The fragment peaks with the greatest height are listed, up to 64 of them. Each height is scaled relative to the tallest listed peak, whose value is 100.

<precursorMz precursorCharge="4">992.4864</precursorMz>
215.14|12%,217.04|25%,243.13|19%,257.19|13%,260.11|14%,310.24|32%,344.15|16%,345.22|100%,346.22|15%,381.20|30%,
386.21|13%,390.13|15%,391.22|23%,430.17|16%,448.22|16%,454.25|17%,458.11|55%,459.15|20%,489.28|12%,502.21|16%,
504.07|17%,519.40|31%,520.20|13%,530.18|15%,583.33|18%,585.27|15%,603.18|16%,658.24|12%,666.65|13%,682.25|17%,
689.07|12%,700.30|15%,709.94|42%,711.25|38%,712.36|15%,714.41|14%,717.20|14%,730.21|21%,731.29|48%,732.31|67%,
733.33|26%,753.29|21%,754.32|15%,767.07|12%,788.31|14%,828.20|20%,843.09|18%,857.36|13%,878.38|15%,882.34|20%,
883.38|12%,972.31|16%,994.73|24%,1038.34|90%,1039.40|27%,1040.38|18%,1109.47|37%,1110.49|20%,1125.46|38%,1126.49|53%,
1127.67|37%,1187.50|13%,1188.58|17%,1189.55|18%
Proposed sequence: SEQLPGVAEEFLETDAPVFWAQQGLVNEEAYQMLK
How sure: 0.90
Calculated mass: 3965.9033 Da
Mass error: +3.3 ppm
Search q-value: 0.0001
Marked peaks: 217.04 is b2; 243.13 is y2-NH3; 260.11 is y2; 345.22 is b3; 391.22 is y3; 430.17 is a4; 458.11 is b4; 459.15 is b4 M+1; 502.21 is y4-NH3; 519.40 is y4; 520.20 is y4 M+1; 682.25 is y5; 711.25 is b7; 712.36 is b7 M+1; 753.29 is y6; 882.34 is y7; 883.38 is y7 M+1; 1125.46 is y9; 1126.49 is y19++; 1187.50 is b11

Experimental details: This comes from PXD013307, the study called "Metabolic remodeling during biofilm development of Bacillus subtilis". Taxon: Bacillus subtilis subsp. subtilis NCIB 3610 = ATCC 6051 = DSM 10. The sample: strain: NCIB 3610; material: pellicle biofilm cells; time: 32 h. The peptides result from digestion with trypsin. Peptides were fragmented with HCD. The fragment scans are low resolution (about ±0.5 m/z).